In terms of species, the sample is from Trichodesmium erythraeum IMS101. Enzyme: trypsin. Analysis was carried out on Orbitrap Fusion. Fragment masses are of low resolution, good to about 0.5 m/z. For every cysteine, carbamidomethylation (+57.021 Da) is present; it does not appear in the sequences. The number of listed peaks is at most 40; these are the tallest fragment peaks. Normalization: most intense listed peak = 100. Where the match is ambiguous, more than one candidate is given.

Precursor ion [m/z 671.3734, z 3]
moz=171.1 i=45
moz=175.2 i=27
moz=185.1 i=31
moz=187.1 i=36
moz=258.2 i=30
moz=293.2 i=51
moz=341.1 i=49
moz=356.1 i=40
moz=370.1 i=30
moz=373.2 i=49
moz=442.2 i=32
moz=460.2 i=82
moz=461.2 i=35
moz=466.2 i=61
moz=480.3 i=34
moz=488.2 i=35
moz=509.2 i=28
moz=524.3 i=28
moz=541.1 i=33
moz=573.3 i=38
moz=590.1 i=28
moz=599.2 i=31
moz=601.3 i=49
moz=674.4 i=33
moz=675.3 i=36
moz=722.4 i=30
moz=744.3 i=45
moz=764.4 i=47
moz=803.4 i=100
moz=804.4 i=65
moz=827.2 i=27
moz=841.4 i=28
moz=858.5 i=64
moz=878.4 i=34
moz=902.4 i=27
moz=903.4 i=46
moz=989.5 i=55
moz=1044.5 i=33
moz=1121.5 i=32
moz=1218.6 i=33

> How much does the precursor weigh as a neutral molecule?
Mass (neutral) 2011.098 Da, computed as (m/z − 1.00728) × 3.

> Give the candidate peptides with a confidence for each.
{"GILENIALQASVETLSPTR": "99%"}

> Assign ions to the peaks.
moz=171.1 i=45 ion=b2
moz=175.2 i=27 ion=y1
moz=185.1 i=31 ion=n/a
moz=187.1 i=36 ion=y3(2+)
moz=258.2 i=30 ion=y2-H2O
moz=293.2 i=51 ion=n/a
moz=341.1 i=49 ion=n/a
moz=356.1 i=40 ion=n/a
moz=370.1 i=30 ion=n/a
moz=373.2 i=49 ion=y3
moz=442.2 i=32 ion=n/a
moz=460.2 i=82 ion=y4
moz=461.2 i=35 ion=y4 iso1
moz=466.2 i=61 ion=n/a
moz=480.3 i=34 ion=n/a
moz=488.2 i=35 ion=n/a
moz=509.2 i=28 ion=b5-H2O
moz=524.3 i=28 ion=n/a
moz=541.1 i=33 ion=n/a
moz=573.3 i=38 ion=y5
moz=590.1 i=28 ion=n/a
moz=599.2 i=31 ion=n/a
moz=601.3 i=49 ion=n/a
moz=674.4 i=33 ion=y6
moz=675.3 i=36 ion=n/a
moz=722.4 i=30 ion=n/a
moz=744.3 i=45 ion=n/a
moz=764.4 i=47 ion=n/a
moz=803.4 i=100 ion=y7
moz=804.4 i=65 ion=y7 iso1
moz=827.2 i=27 ion=n/a
moz=841.4 i=28 ion=n/a
moz=858.5 i=64 ion=n/a
moz=878.4 i=34 ion=n/a
moz=902.4 i=27 ion=y8
moz=903.4 i=46 ion=n/a
moz=989.5 i=55 ion=y9
moz=1044.5 i=33 ion=n/a
moz=1121.5 i=32 ion=n/a
moz=1218.6 i=33 ion=n/a